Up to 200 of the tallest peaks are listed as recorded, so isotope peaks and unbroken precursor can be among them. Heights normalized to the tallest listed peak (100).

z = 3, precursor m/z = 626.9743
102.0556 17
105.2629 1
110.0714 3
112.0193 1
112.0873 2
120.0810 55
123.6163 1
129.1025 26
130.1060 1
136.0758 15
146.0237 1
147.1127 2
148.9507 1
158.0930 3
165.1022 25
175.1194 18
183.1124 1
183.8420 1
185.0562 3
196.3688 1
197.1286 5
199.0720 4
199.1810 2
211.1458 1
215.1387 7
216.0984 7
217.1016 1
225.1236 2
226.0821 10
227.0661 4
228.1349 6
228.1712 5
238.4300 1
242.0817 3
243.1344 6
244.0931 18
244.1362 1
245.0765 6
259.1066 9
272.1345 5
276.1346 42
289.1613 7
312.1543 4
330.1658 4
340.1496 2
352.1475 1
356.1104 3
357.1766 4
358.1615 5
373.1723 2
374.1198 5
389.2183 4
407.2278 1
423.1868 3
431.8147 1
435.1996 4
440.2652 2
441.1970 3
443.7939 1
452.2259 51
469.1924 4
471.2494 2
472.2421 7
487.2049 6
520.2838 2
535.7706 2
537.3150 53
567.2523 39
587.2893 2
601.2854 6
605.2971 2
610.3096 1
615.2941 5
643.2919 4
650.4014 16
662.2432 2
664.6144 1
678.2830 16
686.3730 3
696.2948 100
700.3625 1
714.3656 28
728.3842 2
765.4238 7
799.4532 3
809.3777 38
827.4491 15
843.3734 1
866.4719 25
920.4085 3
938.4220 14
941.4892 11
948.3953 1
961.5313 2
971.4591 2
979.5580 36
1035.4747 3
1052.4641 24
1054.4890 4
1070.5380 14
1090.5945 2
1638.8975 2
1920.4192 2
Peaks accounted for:
Imm-E: 102.0556
Imm-R-NH3: 112.0873
Imm-Y: 136.0758
y(1)-NH3: 158.0930
y(1): 175.1194
b(2)-NH3: 211.1458
int EL-CO: 215.1387
int NE-CO: 216.0984
int NE-CO isotope: 217.1016
int EL-H2O: 225.1236
int NE-H2O: 226.0821
int ED-H2O: 227.0661
int IN: 228.1349
b(2): 228.1712
int EL: 243.1344
int NE: 244.0931
int EL isotope: 244.1362
int ED: 245.0765
y(2)-NH3: 272.1345
y(2): 289.1613
int DEL-H2O: 340.1496
int EDE-H2O: 356.1104
int INE: 357.1766
int DEL: 358.1615
int KED: 373.1723
int EDE: 374.1198
y(3)-NH3: 435.1996
y(3): 452.2259
b(8)²⁺: 471.2494
b(4): 472.2421
int EDEL: 487.2049
b(9)²⁺: 535.7706
y(4): 567.2523
b(5): 601.2854
y(5)-H2O: 678.2830
a(6): 686.3730
y(5): 696.2948
b(6): 714.3656
a(7): 799.4532
y(6): 809.3777
b(7): 827.4491
y(7)-H2O: 920.4085
y(7): 938.4220
b(8): 941.4892
y(8): 1052.4641
b(9): 1070.5380
Peptide call: VKEDELINEIEDYNR, probability 99%
Modifications: none
Formula: C80H127N21O31
Calculated mass: 1877.9007 Da
Precursor error: +0.2 ppm
Bond coverage: 12 of 14
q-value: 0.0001
Protein: Uncharacterized protein YydD (yydD, Q45598)
Residues: 218-232
Taxon: Bacillus subtilis

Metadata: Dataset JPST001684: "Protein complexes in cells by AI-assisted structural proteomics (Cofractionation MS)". Source organism: Bacillus subtilis subsp. subtilis str. 168. Sample conditions: strain: 168. Enzyme: trypsin. The experiment used Q Exactive as its mass spectrometer.